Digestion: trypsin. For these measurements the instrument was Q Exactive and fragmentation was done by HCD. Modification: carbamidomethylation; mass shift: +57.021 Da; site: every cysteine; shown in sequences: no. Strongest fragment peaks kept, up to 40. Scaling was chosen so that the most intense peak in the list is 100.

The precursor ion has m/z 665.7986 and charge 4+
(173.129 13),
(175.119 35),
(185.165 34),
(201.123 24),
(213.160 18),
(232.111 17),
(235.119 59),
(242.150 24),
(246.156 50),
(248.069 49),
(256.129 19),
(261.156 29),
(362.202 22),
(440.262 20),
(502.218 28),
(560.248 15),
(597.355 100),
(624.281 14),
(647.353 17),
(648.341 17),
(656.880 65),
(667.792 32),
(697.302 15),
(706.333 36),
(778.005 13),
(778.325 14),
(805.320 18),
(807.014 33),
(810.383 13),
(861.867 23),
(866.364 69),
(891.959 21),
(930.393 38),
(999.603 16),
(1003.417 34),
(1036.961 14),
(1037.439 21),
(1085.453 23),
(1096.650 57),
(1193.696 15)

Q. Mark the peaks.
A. [(175.12, "y1+"), (242.15, "b3+"), (246.16, "y2+"), (502.22, "y8++"), (624.28, "y10++"), (667.79, "y11++"), (706.33, "y6+"), (778.01, "y19+++"), (805.32, "y13++"), (807.01, "y20+++"), (861.87, "y14++"), (866.36, "y7+"), (930.39, "y15++"), (1003.42, "y8+"), (1036.96, "y17++")]

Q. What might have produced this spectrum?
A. GAISCVNVHICDSPFHCTTEEAR [confident, 99%]

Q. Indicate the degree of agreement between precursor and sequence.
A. The calculated m/z is 665.7967, so the error is +2.8 ppm.